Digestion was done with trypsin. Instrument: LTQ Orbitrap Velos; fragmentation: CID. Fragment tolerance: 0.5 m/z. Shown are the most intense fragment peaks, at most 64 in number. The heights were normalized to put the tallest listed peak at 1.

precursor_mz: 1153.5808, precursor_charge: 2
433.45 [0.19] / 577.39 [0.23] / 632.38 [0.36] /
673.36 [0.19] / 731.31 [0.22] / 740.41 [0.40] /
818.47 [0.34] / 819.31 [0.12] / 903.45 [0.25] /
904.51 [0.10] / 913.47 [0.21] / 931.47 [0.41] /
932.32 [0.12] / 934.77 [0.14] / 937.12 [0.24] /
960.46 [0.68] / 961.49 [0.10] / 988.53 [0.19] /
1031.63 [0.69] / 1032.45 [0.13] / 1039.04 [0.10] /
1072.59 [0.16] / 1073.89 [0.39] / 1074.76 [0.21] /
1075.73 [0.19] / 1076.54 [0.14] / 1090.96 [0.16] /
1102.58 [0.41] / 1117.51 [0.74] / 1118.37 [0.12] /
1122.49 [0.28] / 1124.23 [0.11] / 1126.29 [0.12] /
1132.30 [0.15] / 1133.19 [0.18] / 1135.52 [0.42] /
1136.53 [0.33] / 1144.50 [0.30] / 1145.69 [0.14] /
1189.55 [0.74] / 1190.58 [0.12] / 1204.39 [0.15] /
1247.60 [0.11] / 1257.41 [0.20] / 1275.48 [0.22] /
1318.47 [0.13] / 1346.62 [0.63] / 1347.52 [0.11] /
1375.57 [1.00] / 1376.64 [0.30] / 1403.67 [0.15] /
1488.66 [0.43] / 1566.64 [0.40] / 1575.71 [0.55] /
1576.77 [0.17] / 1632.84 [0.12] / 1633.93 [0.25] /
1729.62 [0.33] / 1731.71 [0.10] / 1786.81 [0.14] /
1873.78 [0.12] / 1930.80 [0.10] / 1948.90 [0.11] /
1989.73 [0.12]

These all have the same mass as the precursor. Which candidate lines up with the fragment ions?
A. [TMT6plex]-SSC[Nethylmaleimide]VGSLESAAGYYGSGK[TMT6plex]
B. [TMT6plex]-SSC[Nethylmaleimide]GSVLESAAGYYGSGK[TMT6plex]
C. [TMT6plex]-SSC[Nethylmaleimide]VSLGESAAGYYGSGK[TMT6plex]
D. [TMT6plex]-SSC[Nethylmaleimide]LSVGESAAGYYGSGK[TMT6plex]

C
b and y ions matched in the spectrum: 24 for A, 22 for B, 28 for C and 24 for D.

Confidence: near certain
Assignments: [(433.45, "y2"), (577.39, "y4"), (632.38, "b3"), (731.31, "b4"), (740.41, "y5"), (818.47, "b5"), (819.31, "b5 isotope"), (903.45, "y6"), (904.51, "y6 isotope"), (913.47, "b6-H2O"), (931.47, "b6"), (932.32, "b6 isotope"), (960.46, "y7"), (961.49, "y7 isotope"), (988.53, "b7"), (1031.63, "y8"), (1032.45, "y8 isotope"), (1102.58, "y9"), (1117.51, "b8"), (1118.37, "b8 isotope"), (1144.50, "prec-H2O++"), (1189.55, "y10"), (1190.58, "y10 isotope"), (1204.39, "b9"), (1247.60, "a10"), (1275.48, "b10"), (1318.47, "y11"), (1346.62, "b11"), (1347.52, "b11 isotope"), (1375.57, "y12"), (1376.64, "y12 isotope"), (1403.67, "b12"), (1488.66, "y13"), (1566.64, "b13"), (1575.71, "y14"), (1576.77, "y14 isotope"), (1729.62, "b14"), (1786.81, "b15"), (1873.78, "b16"), (1930.80, "b17"), (1989.73, "y17")]